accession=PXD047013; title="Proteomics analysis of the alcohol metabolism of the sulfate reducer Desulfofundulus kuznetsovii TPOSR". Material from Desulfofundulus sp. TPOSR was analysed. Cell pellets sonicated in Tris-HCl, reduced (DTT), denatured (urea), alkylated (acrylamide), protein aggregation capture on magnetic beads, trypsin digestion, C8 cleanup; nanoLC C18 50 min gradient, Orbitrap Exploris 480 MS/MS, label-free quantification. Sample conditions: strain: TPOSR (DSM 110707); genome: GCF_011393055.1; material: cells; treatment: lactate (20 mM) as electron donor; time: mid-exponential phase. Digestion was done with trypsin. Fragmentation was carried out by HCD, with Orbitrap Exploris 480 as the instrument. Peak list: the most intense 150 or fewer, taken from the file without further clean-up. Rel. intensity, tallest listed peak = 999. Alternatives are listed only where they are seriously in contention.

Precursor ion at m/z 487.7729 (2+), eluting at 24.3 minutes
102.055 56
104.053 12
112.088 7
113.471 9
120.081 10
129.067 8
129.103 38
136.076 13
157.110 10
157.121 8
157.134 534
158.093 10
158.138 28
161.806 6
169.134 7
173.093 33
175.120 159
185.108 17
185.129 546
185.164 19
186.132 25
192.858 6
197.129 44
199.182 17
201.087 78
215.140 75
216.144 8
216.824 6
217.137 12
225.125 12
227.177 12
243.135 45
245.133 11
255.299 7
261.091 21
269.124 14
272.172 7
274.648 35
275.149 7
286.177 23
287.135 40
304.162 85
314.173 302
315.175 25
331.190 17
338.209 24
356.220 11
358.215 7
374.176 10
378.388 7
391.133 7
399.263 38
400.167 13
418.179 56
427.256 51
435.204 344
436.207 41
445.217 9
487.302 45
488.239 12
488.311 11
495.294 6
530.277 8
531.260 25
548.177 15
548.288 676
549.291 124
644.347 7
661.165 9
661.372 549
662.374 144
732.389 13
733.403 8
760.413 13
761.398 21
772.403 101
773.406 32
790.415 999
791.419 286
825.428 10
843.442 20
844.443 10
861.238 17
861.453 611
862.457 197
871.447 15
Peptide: LAEIIMER
Assignment confidence: high
Chemical formula: C42H75N11O13S | Theoretical neutral mass: 973.5267 Da | Precursor neutral mass: 973.531 Da | Residues the ladder does not order: none
Peak identities: 175.120 [y1]; 304.162 [y2]; 435.204 [y3]; 548.288 [y4]; 274.648 [y4 2+]; 661.372 [y5]; 331.190 [y5 2+]; 790.415 [y6]; 861.453 [y7]; 185.129 [b2]; 314.173 [b3]; 427.256 [b4]; 157.110 [y1-H2O]; 158.093 [y1-NH3]; 287.135 [y2-NH3]; 418.179 [y3-NH3]; 530.277 [y4-H2O]; 531.260 [y4-NH3]; 644.347 [y5-NH3]; 772.403 [y6-H2O]; 843.442 [y7-H2O]; 157.134 [a2]; 286.177 [a3]; 399.263 [a4]; 173.093 [internal-AE-CO]; 199.182 [internal-II-CO]; 201.087 [internal-AE]; 215.140 [internal-EI-CO]; 217.137 [internal-IM-CO]; 225.125 [internal-EI-H2O]; 227.177 [internal-II]; 243.135 [internal-EI]; 245.133 [internal-IM]; 261.091 [internal-ME]; 338.209 [internal-EII-H2O]; 356.220 [internal-EII]; 358.215 [internal-IIM]; 374.176 [internal-IME]; 102.055 [E immonium]; 104.053 [M immonium]; 112.088 [R-NH3 immonium]; 158.138 [a2 iso1]; 186.132 [b2 iso1]; 216.144 [internal-EI-CO iso1]; 275.149 [y4 2+ iso1]; 315.175 [b3 iso1]; 436.207 [y3 iso1]; 549.291 [y4 iso1]; 662.374 [y5 iso1]; 773.406 [y6-H2O iso1]; 791.419 [y6 iso1]; 844.443 [y7-H2O iso1]; 862.457 [y7 iso1]